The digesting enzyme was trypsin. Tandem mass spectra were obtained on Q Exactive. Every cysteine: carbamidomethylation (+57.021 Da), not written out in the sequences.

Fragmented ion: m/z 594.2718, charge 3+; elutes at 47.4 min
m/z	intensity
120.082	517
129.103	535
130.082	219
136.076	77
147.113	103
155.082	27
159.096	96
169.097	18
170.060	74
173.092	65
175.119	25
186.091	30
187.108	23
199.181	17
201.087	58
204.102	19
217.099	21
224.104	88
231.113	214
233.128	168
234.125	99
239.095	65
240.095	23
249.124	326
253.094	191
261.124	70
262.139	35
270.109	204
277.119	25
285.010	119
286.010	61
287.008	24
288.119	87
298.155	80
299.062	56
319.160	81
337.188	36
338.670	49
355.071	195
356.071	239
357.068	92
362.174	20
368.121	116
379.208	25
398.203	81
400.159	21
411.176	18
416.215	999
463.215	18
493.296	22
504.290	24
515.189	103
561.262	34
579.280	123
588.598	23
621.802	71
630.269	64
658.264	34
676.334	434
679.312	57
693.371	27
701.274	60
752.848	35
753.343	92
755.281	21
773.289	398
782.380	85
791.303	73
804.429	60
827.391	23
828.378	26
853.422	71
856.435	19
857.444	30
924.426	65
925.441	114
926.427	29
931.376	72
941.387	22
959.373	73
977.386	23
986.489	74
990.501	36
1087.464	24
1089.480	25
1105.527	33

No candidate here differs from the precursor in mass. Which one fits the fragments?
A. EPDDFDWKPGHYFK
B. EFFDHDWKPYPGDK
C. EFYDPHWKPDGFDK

Answer B: EFFDHDWKPYPGDK.

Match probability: 99%
Peaks accounted for: 147.113 y_1; 262.139 y_2; 319.160 y_3; 416.215 y_4; 579.280 y_5; 676.334 y_6; 338.670 y_6^2; 804.429 y_7; 990.501 y_8; 1105.527 y_9; 621.802 y_10^2; 679.312 y_11^2; 752.848 y_12^2; 277.119 b_2; 791.303 b_6; 977.386 b_7; 129.103 y_1-18; 398.203 y_4-18; 561.262 y_5-18; 658.264 b_5-18; 773.289 b_6-18; 959.373 b_7-18; 1087.464 b_8-18; 249.124 a_2; 588.598 prec-17^3; 155.082 internal PG; 233.128 internal PY-28; 253.094 internal DH; 261.124 internal PY; 270.109 internal PGD; 368.121 internal DHD; 400.159 internal FDH; 515.189 internal FDHD; 120.082 imm. F; 136.076 imm. Y